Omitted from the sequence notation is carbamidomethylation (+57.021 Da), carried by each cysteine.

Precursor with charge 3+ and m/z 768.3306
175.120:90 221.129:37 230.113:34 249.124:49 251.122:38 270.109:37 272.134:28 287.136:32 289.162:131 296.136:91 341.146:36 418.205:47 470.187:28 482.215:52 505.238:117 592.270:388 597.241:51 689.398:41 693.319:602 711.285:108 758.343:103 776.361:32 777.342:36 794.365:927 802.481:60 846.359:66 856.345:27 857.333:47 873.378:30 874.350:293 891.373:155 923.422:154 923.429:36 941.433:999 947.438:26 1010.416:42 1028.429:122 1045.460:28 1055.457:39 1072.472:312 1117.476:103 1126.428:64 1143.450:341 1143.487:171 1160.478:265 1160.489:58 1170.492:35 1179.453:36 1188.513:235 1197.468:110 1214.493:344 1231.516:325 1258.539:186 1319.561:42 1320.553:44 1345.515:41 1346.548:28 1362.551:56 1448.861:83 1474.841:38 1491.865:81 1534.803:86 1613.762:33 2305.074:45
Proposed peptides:
- TGHWDNYK[Carbamyl]DAMFTTSSENR (90%)
Mass error: -0.4 ppm; Share of listed intensity explained: 77%; Backbone bonds with an ion: 16 of 18; Measured neutral mass: 2301.970 Da; Order not shown by the fragments: T1-H3
Matched peaks: 941.43 [y8+]; 794.37 [y7+]; 693.32 [y6+]; 592.27 [y5+]; 1214.49 [b10-NH3+]; 1143.45 [b9-NH3+]; 1231.52 [b10+]; 1072.47 [y9+]; 874.35 [b7+]; 1160.48 [b9+]; 1258.54 [y11+]; 891.37 [b15-NH3++]; 923.42 [y8-H2O+]; 289.16 [y2+]; 1028.43 [b8-NH3+]; 505.24 [y4+]; 711.29 [b6+]; 296.14 [b3+]; 175.12 [y1+]; 846.36 [a7+]; 1362.55 [b11+]; 482.22 [b4+]; 597.24 [b5+]; 249.12 [FT internal]; 418.21 [y3+]; 1055.46 [y9-NH3+]; 221.13 [FT-CO internal]; 777.34 [y7-NH3+]; 287.14 [K[Carbamyl]D internal]; 776.36 [y7-H2O+]; 272.13 [y2-NH3+]; 1045.46 [b8+]

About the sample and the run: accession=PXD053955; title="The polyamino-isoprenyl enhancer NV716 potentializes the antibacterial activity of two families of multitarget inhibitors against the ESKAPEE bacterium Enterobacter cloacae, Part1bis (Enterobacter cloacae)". The sample comes from Enterobacter cloacae. Experimental condition: strain: ATCC 23355; material: cell lysate; extract: streptavidin enrichment of click-labelled proteins. The digest was prepared with trypsin. Acquisition instrument: Q Exactive Plus. The software merged each recognised isotope cluster into one peak at charge 1.